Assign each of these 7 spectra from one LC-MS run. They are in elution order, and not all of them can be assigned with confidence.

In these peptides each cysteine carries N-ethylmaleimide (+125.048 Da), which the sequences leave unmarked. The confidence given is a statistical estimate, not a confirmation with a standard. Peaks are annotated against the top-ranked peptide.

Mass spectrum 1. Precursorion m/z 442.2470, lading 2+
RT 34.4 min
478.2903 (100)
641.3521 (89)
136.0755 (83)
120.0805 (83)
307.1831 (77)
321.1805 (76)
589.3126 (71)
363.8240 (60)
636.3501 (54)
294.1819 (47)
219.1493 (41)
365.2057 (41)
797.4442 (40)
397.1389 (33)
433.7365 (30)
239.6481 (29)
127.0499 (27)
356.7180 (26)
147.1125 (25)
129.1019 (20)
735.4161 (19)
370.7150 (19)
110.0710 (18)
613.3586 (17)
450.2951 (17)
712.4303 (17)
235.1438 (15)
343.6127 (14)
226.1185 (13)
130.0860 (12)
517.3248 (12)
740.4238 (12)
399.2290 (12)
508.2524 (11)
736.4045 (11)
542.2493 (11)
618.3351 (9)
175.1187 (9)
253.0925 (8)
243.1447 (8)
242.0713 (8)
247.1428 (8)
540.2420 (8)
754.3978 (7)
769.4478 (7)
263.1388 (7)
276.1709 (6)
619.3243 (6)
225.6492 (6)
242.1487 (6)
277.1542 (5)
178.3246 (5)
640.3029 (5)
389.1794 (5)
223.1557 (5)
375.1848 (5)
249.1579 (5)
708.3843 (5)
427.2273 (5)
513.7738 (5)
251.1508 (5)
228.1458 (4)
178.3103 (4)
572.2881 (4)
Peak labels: no ion series assigned
Proposed sequence: not identified

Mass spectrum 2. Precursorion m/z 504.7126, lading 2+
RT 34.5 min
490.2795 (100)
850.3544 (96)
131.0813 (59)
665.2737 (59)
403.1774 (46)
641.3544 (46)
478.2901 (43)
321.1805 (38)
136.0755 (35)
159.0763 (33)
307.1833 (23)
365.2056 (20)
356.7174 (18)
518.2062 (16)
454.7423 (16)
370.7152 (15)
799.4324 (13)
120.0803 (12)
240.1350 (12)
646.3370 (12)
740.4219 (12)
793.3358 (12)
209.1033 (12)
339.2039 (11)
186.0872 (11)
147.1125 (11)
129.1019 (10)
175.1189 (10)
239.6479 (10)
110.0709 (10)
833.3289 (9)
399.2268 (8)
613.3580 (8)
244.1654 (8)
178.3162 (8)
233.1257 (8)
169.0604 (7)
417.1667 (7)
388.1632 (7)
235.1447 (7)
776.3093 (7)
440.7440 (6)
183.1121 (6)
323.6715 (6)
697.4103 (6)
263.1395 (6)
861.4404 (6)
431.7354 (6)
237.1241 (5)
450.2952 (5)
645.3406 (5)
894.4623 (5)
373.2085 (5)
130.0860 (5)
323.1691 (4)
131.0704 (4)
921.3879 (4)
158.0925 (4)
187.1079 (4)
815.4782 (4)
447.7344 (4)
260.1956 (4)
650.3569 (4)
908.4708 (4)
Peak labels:
850.3544  y7+
131.0813  a2+
159.0763  b2+
120.0803  imm F
793.3358  y6+
175.1189  y1+
833.3289  y7-NH3+
417.1667  y7-NH3++
388.1632  y6-H2O++
776.3093  y6-NH3+
158.0925  y1-NH3+
Proposed sequence: TGGFACDGR - 0.25; alternatively another sequence or form - 0.75

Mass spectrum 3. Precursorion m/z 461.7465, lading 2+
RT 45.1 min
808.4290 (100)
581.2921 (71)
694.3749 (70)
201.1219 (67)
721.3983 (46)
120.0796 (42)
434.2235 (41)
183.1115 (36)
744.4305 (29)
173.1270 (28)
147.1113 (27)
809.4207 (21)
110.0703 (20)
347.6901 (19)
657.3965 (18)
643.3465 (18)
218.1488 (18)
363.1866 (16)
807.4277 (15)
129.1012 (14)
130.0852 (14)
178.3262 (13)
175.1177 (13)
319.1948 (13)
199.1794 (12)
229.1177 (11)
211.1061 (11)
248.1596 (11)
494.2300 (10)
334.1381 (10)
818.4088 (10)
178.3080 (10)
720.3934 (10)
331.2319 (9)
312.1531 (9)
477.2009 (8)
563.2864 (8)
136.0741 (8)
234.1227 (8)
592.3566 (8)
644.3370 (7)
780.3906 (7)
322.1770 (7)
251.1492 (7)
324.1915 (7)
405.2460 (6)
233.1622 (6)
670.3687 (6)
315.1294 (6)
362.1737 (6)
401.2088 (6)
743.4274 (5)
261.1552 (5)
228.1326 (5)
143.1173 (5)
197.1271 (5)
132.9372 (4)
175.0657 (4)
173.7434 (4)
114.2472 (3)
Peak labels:
581.2921  y5+
694.3749  y6+
201.1219  a2+
120.0796  imm F
434.2235  y4+
147.1113  y1+
347.6901  y6++
129.1012  y1-H2O+
130.0852  y1-NH3+
319.1948  y3+
229.1177  b2+
211.1061  b2-H2O+
248.1596  y2+
334.1381  int. FDA
563.2864  y5-H2O+
324.1915  b3-H2O+
Proposed sequence: EVLFDATK - 0.95
Molecular formula: C42H67N9O14; Calculated monoisotopic mass: 921.4807 Da; Share of listed intensity explained: 42%; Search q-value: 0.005
Probably co-isolated: LSEM(ox)ILAK (2+), giving y2+ 218.1488, y3+ 331.2319, b4+ 477.2009, y6+ 720.3934, y7+ 807.4277

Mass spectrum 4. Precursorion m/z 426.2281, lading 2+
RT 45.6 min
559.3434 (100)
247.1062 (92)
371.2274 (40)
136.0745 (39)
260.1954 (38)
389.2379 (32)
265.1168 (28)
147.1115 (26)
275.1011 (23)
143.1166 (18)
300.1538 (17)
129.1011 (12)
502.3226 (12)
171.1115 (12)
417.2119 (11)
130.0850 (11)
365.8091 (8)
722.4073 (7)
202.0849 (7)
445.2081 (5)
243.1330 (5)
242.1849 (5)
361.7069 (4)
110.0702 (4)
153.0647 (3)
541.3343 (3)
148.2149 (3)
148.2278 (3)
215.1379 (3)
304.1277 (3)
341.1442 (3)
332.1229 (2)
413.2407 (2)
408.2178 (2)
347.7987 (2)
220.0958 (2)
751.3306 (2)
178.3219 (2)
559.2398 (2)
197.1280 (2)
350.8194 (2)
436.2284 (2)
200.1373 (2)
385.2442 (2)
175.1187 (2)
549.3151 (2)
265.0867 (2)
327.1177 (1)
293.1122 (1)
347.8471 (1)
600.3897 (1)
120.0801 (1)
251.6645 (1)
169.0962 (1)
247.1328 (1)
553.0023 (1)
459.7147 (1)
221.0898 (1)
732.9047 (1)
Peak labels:
559.3434  y5+
371.2274  y3-H2O+
136.0745  imm Y
260.1954  y2+
389.2379  y3+
265.1168  a2+
147.1115  y1+
275.1011  b2-H2O+
143.1166  int. GL-CO
300.1538  int. GLE
129.1011  y1-H2O+
502.3226  y4+
171.1115  int. GL
130.0850  y1-NH3+
722.4073  y6+
445.2081  b4-H2O+
243.1330  int. LE
242.1849  y2-H2O+
361.7069  y6++
541.3343  y5-H2O+
215.1379  int. LE-CO
332.1229  b3-H2O+
413.2407  int. GLEL
293.1122  b2+
251.6645  y4++
221.0898  int. YG
Proposed sequence: EYGLELK - 0.95
Molecular formula: C39H62N8O13; Calculated monoisotopic mass: 850.4436 Da; Share of listed intensity explained: 72%; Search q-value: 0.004

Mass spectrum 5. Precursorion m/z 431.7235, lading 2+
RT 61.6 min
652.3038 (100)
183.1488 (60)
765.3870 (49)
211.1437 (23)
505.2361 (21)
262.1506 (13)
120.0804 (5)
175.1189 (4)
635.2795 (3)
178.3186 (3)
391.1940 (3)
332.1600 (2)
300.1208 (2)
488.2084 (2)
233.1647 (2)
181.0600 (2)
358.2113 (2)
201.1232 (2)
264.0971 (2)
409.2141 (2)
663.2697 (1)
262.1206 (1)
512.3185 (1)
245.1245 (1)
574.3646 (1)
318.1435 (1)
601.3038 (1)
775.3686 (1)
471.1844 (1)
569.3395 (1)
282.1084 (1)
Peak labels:
652.3038  y6+
183.1488  a2+
211.1437  b2+
505.2361  y5+
120.0804  imm F
175.1189  y1+
635.2795  y6-NH3+
488.2084  y5-NH3+
358.2113  b3+
318.1435  y6-NH3++
Proposed sequence: LPFASGDR - 0.35; alternatively another sequence or form - 0.65

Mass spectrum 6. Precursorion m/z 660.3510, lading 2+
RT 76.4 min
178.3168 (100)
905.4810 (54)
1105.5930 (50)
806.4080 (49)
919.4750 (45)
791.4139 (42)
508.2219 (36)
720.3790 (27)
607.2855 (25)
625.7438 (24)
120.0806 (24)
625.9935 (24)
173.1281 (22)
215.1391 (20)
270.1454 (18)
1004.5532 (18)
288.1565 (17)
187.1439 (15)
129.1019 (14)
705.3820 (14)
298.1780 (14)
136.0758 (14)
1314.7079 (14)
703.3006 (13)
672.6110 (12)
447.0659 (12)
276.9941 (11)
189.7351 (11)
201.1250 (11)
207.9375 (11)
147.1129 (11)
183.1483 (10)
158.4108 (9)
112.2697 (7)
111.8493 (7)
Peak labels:
919.4750  y8+
791.4139  y7+
508.2219  y4+
720.3790  y6+
607.2855  y5+
270.1454  b3-H2O+
288.1565  b3+
Proposed sequence: SSLLQALVGEM(ox)R - 0.98
Molecular formula: C55H98N16O19S; Calculated monoisotopic mass: 1318.6915 Da; Share of listed intensity explained: 26%; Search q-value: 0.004

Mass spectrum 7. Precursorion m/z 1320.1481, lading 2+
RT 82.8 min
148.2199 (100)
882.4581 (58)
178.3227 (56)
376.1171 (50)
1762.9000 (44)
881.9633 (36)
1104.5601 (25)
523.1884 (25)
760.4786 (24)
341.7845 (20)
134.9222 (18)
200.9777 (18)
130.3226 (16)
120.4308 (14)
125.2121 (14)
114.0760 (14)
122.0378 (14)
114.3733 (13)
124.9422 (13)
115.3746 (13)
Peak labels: no ion series assigned
Proposed sequence: no confident match

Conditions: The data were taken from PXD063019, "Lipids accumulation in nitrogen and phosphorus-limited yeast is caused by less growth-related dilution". The study's record names Yarrowia lipolytica and Rhodotorula toruloides. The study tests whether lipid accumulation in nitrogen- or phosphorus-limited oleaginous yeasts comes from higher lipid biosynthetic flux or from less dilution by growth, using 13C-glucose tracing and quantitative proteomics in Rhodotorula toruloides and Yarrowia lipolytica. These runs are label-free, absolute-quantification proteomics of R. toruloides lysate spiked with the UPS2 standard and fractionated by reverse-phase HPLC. The peptides result from digestion with trypsin. Precursor fragmentation: HCD.